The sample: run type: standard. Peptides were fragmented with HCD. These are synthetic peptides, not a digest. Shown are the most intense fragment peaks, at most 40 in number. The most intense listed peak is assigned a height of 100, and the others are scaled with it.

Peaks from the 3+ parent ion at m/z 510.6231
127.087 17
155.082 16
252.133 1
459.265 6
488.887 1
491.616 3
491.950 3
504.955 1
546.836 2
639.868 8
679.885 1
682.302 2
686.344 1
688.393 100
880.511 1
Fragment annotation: 880.511 y8; 546.836 y10(2+) +VI; 639.868 y12(2+) +GE; 688.393 y13(2+) +P; 459.265 y13(3+); 491.616 y14(3+) +P; 155.082 b2 +GP; 252.133 b3 +P; 679.885 y13-NH3(2+); 127.087 a2; 491.950 y14(3+)+i
Proposed sequence: GPPGEVIHLNVGGKR
Match confidence: 90%
Modified residues: none
Elemental formula: C67H112N22O19
Monoisotopic mass: 1528.8474 Da
Mass error: +0.0 ppm
Explained intensity: 97%
Backbone bonds with an ion: 5 of 14
Observed mass: 1528.847 Da
Order taken from the database: G4-E5, V6-I7, H8-R15